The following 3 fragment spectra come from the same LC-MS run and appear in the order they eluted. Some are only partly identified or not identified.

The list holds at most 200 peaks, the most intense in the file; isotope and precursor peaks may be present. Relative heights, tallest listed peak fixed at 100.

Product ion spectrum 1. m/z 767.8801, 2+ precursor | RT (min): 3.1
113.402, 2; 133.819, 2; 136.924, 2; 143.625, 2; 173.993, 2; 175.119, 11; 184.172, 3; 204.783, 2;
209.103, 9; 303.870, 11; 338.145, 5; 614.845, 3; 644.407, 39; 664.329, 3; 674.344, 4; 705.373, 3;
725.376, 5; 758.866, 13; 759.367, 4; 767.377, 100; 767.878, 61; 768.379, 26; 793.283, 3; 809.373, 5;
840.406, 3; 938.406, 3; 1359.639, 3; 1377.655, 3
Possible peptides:
  AHELKDDEHQRR selected as M+1 (99%)
Assignments:
y(1)	175.119
y(5)	725.376
y(6)	840.406
b(2)	209.103
b(3)	338.145
b(7)	809.373
b(11)	1359.639
parent-NH3++	758.866
parent++	767.377
parent-NH3++ isotope	759.367
parent++ isotope	767.878
parent++ 2nd isotope	768.379

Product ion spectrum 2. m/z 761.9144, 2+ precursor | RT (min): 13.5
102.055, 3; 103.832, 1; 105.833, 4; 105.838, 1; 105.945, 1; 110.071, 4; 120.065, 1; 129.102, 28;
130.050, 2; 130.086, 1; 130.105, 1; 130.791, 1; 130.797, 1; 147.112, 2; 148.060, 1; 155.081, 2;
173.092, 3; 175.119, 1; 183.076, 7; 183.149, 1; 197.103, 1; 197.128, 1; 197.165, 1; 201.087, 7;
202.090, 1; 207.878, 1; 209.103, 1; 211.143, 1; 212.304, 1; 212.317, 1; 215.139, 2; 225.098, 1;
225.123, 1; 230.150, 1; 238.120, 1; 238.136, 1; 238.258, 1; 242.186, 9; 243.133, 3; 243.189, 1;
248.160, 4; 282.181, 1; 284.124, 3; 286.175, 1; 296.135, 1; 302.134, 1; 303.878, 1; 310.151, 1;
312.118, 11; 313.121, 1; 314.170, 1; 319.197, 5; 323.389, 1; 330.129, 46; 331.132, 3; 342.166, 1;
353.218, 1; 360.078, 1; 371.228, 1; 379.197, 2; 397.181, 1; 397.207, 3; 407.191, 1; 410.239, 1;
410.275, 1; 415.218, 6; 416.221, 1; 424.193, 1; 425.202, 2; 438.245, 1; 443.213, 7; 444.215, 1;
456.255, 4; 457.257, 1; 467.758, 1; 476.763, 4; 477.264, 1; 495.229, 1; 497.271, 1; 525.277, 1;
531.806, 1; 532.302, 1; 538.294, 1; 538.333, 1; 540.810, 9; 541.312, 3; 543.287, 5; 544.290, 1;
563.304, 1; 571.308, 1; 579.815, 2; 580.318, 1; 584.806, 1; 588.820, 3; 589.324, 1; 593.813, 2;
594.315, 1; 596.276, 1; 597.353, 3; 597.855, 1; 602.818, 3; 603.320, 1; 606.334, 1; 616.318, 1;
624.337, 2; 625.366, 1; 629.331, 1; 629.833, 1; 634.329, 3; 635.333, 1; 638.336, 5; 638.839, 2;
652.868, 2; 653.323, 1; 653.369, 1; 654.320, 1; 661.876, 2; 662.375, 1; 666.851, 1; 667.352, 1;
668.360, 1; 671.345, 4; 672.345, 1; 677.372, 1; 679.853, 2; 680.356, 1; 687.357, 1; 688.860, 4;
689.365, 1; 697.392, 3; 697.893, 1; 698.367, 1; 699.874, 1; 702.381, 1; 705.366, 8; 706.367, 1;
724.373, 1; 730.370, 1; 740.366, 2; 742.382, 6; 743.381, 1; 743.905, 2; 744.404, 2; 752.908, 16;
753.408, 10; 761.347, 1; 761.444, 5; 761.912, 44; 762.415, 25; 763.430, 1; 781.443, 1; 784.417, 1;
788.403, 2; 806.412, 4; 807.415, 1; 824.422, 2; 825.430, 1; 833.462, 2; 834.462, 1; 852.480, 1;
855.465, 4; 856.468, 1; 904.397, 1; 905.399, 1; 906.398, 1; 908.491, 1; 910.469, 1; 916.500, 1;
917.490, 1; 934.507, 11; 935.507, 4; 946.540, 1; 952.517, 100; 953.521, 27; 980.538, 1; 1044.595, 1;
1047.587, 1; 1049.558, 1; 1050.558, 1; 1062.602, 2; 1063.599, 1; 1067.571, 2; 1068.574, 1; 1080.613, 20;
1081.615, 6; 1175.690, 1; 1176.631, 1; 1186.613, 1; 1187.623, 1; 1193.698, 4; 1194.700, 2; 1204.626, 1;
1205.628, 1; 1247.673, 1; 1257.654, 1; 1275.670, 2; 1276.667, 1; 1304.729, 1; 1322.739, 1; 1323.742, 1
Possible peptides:
  EAEIKPLAQSHATK (50%)
  EAELKPLAQSHATK (50%)
The sequence fits with Ile and with Leu.
Assignments for the leading candidate:
y(1)	147.112
y(2)	248.160
y(3)	319.197
y(4)	456.255
y(5)	543.287
y(6)	671.345
y(7)	742.382
y(8)	855.465
y(9)	952.517
y(9)++	476.763
y(10)	1080.613
y(10)++	540.810
y(11)	1193.698
y(11)++	597.353
y(12)	1322.739
y(12)++	661.876
y(13)++	697.392
b(2)	201.087
b(3)	330.129
b(4)	443.213
b(5)	571.308
b(6)	668.360
b(7)	781.443
b(8)	852.480
b(9)	980.538
b(10)	1067.571
b(11)	1204.626
b(11)++	602.818
b(12)	1275.670
b(12)++	638.336
b(13)++	688.860
y(1)-H2O	129.102
y(1)-NH3	130.086
y(2)-H2O	230.150
y(4)-H2O	438.245
y(5)-H2O	525.277
y(6)-NH3	654.320
y(7)-H2O	724.373
y(9)-H2O	934.507
y(9)-H2O++	467.758
y(10)-H2O	1062.602
y(10)-H2O++	531.806
y(11)-H2O	1175.690
y(12)-H2O	1304.729
y(12)-H2O++	652.868
b(2)-H2O	183.076
b(3)-H2O	312.118
b(4)-H2O	425.202
b(10)-H2O	1049.558
b(11)-H2O	1186.613
b(11)-H2O++	593.813
b(12)-H2O	1257.654
b(12)-H2O++	629.331
b(13)-H2O++	679.853
a(1)	102.055
a(2)	173.092
a(3)	302.134
a(4)	415.218
a(11)	1176.631
a(12)	1247.673
parent-H2O++	752.908
parent++	761.912
internal-PL-CO	183.149
internal-SH-CO	197.103
internal-HA	209.103
internal-PL	211.143
internal-EI-CO	215.139
internal-SH	225.098
internal-EI-H2O	225.123
internal-IK	242.186
internal-EI	243.133
internal-PLA	282.181
internal-SHA	296.135
internal-HAT	310.151
internal-AEI	314.170
internal-EIK-H2O	353.218
internal-EIK	371.228
internal-SHAT	397.181
internal-PLAQ	410.239
internal-KPLA	410.275
internal-AQSH	424.193
internal-PLAQS	497.271
internal-PLAQSH	634.329
immonium H	110.071
y(1)-H2O isotope	130.105
b(2) isotope	202.090
internal-IK isotope	243.189
b(3)-H2O isotope	313.121
b(3) isotope	331.132
a(4) isotope	416.221
b(4) isotope	444.215
y(4) isotope	457.257
y(9)++ isotope	477.264
y(10)++ isotope	541.312
y(5) isotope	544.290
b(11)-H2O++ isotope	594.315
y(11)++ isotope	597.855
b(11)++ isotope	603.320
b(12)-H2O++ isotope	629.833
internal-PLAQSH isotope	635.333
b(12)++ isotope	638.839
y(12)-H2O++ isotope	653.369
y(12)++ isotope	662.375
y(6) isotope	672.345
b(13)-H2O++ isotope	680.356
b(13)++ isotope	689.365
y(13)++ isotope	697.893
y(7) isotope	743.381
parent-H2O++ isotope	753.408
parent++ isotope	762.415
y(8) isotope	856.468
y(9)-H2O isotope	935.507
y(9) isotope	953.521
b(10)-H2O isotope	1050.558
y(10)-H2O isotope	1063.599
b(10) isotope	1068.574
y(10) isotope	1081.615
b(11)-H2O isotope	1187.623
y(11) isotope	1194.700
b(11) isotope	1205.628
b(12) isotope	1276.667
y(12) isotope	1323.742

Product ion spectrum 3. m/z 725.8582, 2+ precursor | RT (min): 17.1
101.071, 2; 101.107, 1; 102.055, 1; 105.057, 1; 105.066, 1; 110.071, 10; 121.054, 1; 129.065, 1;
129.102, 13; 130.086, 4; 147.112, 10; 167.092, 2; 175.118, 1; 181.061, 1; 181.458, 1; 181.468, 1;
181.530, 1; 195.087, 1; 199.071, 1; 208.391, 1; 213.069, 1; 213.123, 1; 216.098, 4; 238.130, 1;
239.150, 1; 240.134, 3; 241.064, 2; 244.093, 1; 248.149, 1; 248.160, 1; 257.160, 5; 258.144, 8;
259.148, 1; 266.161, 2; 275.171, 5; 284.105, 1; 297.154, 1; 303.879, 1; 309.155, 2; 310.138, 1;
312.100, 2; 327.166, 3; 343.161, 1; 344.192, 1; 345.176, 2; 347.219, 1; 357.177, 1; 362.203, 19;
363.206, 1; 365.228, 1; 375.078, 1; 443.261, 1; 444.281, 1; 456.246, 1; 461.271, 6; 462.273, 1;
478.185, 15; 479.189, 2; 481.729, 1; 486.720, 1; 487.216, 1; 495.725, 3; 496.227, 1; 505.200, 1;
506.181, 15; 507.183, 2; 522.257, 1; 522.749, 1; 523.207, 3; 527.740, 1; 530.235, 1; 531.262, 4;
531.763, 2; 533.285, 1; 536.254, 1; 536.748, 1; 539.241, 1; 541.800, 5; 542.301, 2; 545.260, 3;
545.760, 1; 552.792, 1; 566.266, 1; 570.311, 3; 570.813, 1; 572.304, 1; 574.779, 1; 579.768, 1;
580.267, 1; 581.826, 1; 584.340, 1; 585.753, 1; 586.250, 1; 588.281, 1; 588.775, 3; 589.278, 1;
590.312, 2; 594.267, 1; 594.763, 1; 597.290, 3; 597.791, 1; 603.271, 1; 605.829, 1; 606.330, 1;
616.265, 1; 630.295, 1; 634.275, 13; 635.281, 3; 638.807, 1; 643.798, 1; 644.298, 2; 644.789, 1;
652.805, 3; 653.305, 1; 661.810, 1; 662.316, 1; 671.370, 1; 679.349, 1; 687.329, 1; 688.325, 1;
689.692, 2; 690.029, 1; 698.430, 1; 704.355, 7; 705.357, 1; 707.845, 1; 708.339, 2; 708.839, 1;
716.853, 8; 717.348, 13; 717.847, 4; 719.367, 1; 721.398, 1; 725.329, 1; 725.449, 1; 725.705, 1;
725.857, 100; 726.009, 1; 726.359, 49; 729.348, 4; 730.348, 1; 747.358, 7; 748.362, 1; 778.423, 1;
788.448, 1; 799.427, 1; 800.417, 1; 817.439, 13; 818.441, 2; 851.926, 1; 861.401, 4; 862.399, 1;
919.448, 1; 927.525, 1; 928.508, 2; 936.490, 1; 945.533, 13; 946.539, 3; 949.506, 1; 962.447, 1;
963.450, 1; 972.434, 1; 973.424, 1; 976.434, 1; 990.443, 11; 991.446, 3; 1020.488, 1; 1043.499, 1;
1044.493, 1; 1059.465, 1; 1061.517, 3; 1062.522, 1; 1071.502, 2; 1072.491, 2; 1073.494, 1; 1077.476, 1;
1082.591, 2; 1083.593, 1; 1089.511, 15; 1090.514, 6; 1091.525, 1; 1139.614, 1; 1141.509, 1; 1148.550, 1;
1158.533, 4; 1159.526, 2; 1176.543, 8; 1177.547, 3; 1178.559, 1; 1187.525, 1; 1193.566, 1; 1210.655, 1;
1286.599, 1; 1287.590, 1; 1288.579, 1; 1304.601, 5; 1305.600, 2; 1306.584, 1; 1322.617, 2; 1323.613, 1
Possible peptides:
  C(pyrocam)PAGHKLNEVSQK (75%)
Assignments:
y(1)	147.112
y(2)	275.171
y(3)	362.203
y(4)	461.271
y(5)	590.312
y(6)	704.355
y(7)	817.439
y(8)	945.533
y(9)	1082.591
y(9)++	541.800
y(10)	1139.614
y(10)++	570.311
y(11)	1210.655
y(11)++	605.829
b(2)	241.064
b(3)	312.100
b(5)	506.181
b(6)	634.275
b(7)	747.358
b(8)	861.401
b(9)	990.443
b(9)++	495.725
b(10)	1089.511
b(10)++	545.260
b(11)	1176.543
b(11)++	588.775
b(12)	1304.601
b(12)++	652.805
y(1)-H2O	129.102
y(1)-NH3	130.086
y(2)-H2O	257.160
y(2)-NH3	258.144
y(3)-H2O	344.192
y(3)-NH3	345.176
y(4)-H2O	443.261
y(5)-H2O	572.304
y(6)-NH3	687.329
y(7)-H2O	799.427
y(7)-NH3	800.417
y(8)-H2O	927.525
y(8)-NH3	928.508
y(9)-NH3++	533.285
b(6)-H2O	616.265
b(7)-H2O	729.348
b(9)-H2O	972.434
b(9)-NH3	973.424
b(9)-H2O++	486.720
b(9)-NH3++	487.216
b(10)-H2O	1071.502
b(10)-NH3	1072.491
b(10)-H2O++	536.254
b(10)-NH3++	536.748
b(11)-H2O	1158.533
b(11)-H2O++	579.768
b(12)-H2O	1286.599
b(12)-H2O++	643.798
a(2)	213.069
a(3)	284.105
a(5)	478.185
a(7)	719.367
a(9)	962.447
a(10)	1061.517
a(11)	1148.550
parent-H2O++	716.853
parent-NH3++	717.348
parent++	725.857
internal-AG	129.065
internal-GH-CO	167.092
internal-GH	195.087
internal-SQ	216.098
internal-NE	244.093
internal-HK	266.161
internal-NEV	343.161
internal-LNE	357.177
internal-LNEV	456.246
immonium Q	101.071
immonium K	101.107
immonium E	102.055
immonium H	110.071
y(2)-NH3 isotope	259.148
y(3) isotope	363.206
y(4) isotope	462.273
a(5) isotope	479.189
b(9)++ isotope	496.227
b(5) isotope	507.183
y(9)++ isotope	542.301
b(10)++ isotope	545.760
y(10)++ isotope	570.813
b(11)-H2O++ isotope	580.267
b(11)++ isotope	589.278
y(11)++ isotope	606.330
b(6) isotope	635.281
b(12)-H2O++ isotope	644.298
b(12)++ isotope	653.305
y(6) isotope	705.357
parent-NH3++ isotope	717.847
parent++ isotope	726.359
b(7)-H2O isotope	730.348
b(7) isotope	748.362
y(7) isotope	818.441
b(8) isotope	862.399
y(8) isotope	946.539
a(9) isotope	963.450
b(9) isotope	991.446
a(10) isotope	1062.522
b(10)-NH3 isotope	1073.494
y(9) isotope	1083.593
b(10) isotope	1090.514
b(10) 2nd isotope	1091.525
b(11)-H2O isotope	1159.526
b(11) isotope	1177.547
b(11) 2nd isotope	1178.559
b(12) isotope	1305.600

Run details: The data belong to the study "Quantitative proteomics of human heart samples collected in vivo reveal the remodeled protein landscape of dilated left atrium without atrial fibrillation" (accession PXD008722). Biological source: Homo sapiens. Recorded for this sample: material: right atrium biopsy; clinical group: mitral valve regurgitation; fraction: 3. The protease here was trypsin. Spectra were acquired by HCD fragmentation; the instrument was Q Exactive.